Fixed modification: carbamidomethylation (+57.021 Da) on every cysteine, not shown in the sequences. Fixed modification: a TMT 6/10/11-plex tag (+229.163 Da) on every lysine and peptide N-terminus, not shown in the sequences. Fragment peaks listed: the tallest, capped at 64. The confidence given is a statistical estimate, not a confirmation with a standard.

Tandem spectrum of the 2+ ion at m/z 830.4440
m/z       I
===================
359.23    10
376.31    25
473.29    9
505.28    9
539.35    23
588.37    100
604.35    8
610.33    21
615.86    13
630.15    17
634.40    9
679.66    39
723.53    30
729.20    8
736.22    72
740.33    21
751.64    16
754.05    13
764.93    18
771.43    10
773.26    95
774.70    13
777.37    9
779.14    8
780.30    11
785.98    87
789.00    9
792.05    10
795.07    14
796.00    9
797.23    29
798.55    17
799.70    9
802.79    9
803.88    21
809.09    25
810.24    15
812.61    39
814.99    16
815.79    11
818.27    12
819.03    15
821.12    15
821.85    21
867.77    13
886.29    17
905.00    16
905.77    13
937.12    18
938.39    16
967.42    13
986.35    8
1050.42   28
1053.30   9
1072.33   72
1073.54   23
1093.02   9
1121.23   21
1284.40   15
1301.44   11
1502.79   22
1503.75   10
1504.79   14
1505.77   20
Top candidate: ENDWYLAYK - 99%
Modifications: only the fixed ones
Molecular formula: C73[13C]8H116N14[15N]2O21
Calculated monoisotopic mass: 1658.8710 Da
Bonds covered: 8 of 8
Organism: Homo sapiens
Residues the ladder does not order: none
Fragment assignments: 359.23 (b1) | 376.31 (y1) | 473.29 (b2) | 539.35 (y2) | 588.37 (b3) | 610.33 (y3) | 723.53 (y4) | 886.29 (y5) | 1050.42 (b6) | 1072.33 (y6) | 1284.40 (b8) | 1301.44 (y8)

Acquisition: The sample was taken from Homo sapiens. Sample details: run type: fraction series; material: hiPSC-derived pancreatic endocrine cells and adult pancreatic islets (mixed in TMT pool); extract: basic pH reversed-phase peptide fraction. The proteins were cleaved with trypsin. Measured on Orbitrap Fusion (CID). Expect fragment mass errors of up to 0.5 m/z.